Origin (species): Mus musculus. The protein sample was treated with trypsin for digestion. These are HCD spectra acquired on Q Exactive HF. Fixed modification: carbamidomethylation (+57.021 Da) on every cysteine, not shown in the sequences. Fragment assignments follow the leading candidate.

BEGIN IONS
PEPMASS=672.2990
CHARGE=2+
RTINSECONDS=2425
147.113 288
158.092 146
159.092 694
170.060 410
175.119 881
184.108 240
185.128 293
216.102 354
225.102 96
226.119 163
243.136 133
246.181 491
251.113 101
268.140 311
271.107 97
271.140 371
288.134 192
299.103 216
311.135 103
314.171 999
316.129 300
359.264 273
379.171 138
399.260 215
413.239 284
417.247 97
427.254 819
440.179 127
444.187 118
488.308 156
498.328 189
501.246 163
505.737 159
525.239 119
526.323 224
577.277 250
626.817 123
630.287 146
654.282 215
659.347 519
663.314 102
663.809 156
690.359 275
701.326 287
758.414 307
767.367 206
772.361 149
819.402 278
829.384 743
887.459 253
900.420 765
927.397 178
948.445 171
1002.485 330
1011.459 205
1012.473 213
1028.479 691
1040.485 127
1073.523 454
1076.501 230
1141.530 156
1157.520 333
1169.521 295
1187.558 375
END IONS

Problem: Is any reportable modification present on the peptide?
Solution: The answer is no.

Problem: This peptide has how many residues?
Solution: 11 residues long.

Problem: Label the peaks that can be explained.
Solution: 175.12 is y1, 501.25 is y3, 630.29 is y4, 701.33 is y5, 772.36 is y6, 829.38 is y7, 900.42 is y8, 1028.48 is y9, 1157.52 is y10, 316.13 is b2, 444.19 is b3, 158.09 is y1-NH3, 1011.46 is y9-NH3, 505.74 is y9-H2O^2, 288.13 is a2, 271.14 is AGAA internal, 159.09 is imm W

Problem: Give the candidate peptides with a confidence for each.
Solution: WEQAGAAEYYR (fairly high)

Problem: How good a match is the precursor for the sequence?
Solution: The mass error is -8.0 ppm, as the calculated m/z is 672.3044.